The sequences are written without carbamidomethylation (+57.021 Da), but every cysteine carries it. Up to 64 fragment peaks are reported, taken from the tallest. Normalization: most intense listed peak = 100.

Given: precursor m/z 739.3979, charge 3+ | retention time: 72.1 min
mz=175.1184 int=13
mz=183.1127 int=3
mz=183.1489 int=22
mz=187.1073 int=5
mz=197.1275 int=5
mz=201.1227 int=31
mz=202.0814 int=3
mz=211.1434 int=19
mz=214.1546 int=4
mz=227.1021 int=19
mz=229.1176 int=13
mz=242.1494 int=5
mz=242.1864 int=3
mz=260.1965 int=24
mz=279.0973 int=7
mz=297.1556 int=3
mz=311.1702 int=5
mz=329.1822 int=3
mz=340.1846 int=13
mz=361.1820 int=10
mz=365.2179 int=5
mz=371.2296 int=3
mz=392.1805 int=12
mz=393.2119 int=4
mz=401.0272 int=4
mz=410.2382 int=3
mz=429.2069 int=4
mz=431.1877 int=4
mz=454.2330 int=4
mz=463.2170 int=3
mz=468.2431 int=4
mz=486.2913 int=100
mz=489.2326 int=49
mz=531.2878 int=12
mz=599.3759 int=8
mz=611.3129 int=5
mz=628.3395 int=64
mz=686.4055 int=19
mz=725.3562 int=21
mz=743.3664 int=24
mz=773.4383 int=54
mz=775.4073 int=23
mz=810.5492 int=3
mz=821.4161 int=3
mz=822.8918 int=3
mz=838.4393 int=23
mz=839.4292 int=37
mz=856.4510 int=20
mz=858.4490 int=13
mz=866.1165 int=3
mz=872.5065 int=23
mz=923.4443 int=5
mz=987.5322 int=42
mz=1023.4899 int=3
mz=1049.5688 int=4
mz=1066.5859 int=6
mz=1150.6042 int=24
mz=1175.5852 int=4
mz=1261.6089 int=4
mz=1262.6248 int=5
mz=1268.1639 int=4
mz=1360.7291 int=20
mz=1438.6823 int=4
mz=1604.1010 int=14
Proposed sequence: QLSVGGSNLPLYDVSSLPEIK, firm, 99%
Mods: none; Molecular formula: C99H162N24O33; Calculated monoisotopic mass: 2215.1736 Da; Precursor error: -0.8 ppm; Share of listed intensity explained: 72%; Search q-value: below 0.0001; Protein: protein disulfide-isomerase (A0A3Q0KSZ2); Residues: 372-392; Protein's organism: Schistosoma mansoni
Identified fragments: internal LS-H2O (183.1127); internal LP-CO (183.1489); internal SV (187.1073); internal LS (201.1227); internal SN (202.0814); internal LP (211.1434); a2 (214.1546); internal PE (227.1021); b2 (242.1494); y2-H2O (242.1864); y2 (260.1965); internal YD (279.0973); b3-H2O (311.1702); b3 (329.1822); internal LPE (340.1846); y3-H2O (371.2296); b4-H2O (410.2382); b5-NH3 (468.2431); y4 (486.2913); internal PLYD (489.2326); y5 (599.3759); b7-H2O (611.3129); y6 (686.4055); b8-H2O (725.3562); b8 (743.3664); y7 (773.4383); b9-H2O (838.4393); b9-NH3 (839.4292); b9 (856.4510); y8 (872.5065); y9 (987.5322); b11-NH3 (1049.5688); b11 (1066.5859); y10 (1150.6042); y12 (1360.7291)
Likely also present: DLYANTVLSGGTTM[+15.9949]FPGIADR/3 at m/z 739.03, with y1 (175.1184); b2 (229.1176); y3 (361.1820); b3 (392.1805); b4 (463.2170); y5 (531.2878); y6 (628.3395); y7 (775.4073); y9 (1023.4899)

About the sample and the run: Sample organism: Schistosoma mansoni. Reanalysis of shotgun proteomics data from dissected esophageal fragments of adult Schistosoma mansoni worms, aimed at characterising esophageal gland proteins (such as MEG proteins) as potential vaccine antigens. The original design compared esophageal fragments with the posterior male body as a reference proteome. Conditions of this sample: material: esophageal fragment of adult worm; time: adult, 45 days after mouse infection. The digestion used trypsin. Spectra from Q Exactive HF.